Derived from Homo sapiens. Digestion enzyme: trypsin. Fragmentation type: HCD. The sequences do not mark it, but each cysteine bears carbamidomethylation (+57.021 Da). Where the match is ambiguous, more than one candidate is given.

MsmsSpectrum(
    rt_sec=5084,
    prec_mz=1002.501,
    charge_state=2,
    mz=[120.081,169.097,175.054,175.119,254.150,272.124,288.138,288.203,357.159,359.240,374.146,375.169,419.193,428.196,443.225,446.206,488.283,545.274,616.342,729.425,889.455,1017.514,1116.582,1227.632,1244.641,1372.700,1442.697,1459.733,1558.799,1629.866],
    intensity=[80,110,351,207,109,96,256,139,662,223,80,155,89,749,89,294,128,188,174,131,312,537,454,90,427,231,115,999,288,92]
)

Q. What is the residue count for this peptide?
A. The peptide has 17 residues.

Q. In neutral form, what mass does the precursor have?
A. The calculation (m/z − 1.00728) × 2 returns 2002.987 Da.

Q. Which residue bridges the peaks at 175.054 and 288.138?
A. Gap: 113.084 | Match: leucine or isoleucine (L/I) | Residue mass: 113.084

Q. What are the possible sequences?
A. [Carbamyl]-MLSAVSQQVQCIQEALR
Match confidence: 0.99
Also possible: none in contention

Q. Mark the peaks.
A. b1 = 175.054, y1 = 175.119, b2 = 288.138, y2 = 288.203, b3-H2O = 357.159, y3 = 359.240, b3 = 375.169, b4-H2O = 428.196, int(VSQQ) = 443.225, b4 = 446.206, y4 = 488.283, b5 = 545.274, y5 = 616.342, y6 = 729.425, y7 = 889.455, y8 = 1017.514, y9 = 1116.582, y10 = 1244.641, y11 = 1372.700, y12-NH3 = 1442.697, y12 = 1459.733, y13 = 1558.799

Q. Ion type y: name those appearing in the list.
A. y1, y2, y3, y4, y5, y6, y7, y8, y9, y10, y11, y12 and y13.